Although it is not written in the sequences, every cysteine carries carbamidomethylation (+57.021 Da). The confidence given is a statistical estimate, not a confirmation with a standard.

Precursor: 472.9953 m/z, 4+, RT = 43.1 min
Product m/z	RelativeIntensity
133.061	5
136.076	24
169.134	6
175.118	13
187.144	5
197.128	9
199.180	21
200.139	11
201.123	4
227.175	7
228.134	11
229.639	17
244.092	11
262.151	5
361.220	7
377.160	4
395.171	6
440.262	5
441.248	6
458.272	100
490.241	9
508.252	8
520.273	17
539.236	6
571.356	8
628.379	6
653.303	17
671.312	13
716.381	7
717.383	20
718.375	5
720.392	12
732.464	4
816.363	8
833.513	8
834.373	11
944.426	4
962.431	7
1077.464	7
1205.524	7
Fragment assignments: 175.12 -> y1 +R | 262.15 -> y2 +S | 361.22 -> y3 +V | 458.27 -> y4 +P | 229.64 -> y4^2+ | 571.36 -> y5 +L | 395.17 -> b3 +EQH | 508.25 -> b4 +L | 671.31 -> b5 +Y | 834.37 -> b6 +Y | 962.43 -> b7 +Q | 1077.46 -> b8 +D | 539.24 -> b8^2+ | 1205.52 -> b9 +Q | 440.26 -> y4-H2O | 441.25 -> y4-NH3 | 377.16 -> b3-H2O | 490.24 -> b4-H2O | 653.30 -> b5-H2O | 816.36 -> b6-H2O | 944.43 -> b7-H2O | 169.13 -> int. PV-CO | 197.13 -> int. PV | 199.18 -> int. LL-CO | 227.18 -> int. LL | 244.09 -> int. QD | 136.08 -> imm. Y
Match: EQHLYYQDQLLPVSR
Confidence: 99%
Not ruled out: n/a
Modified residues: none | Molecular formula: C85H129N23O26 | Calculated monoisotopic mass: 1887.9479 Da | Error: +2.2 ppm | Explained intensity: 75% | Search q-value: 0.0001 | Precursor neutral mass: 1887.952 Da | Order not fixed by the main ion series: E1-H3

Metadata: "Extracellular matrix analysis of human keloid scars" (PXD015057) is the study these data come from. Sample organism: Homo sapiens. Experimental condition: material: dermis (de-epithelialized skin); extract: 0.5 M sodium chloride (loosely bound ECM fraction). The proteins underwent trypsin digestion. Mass spectrometer: Q Exactive.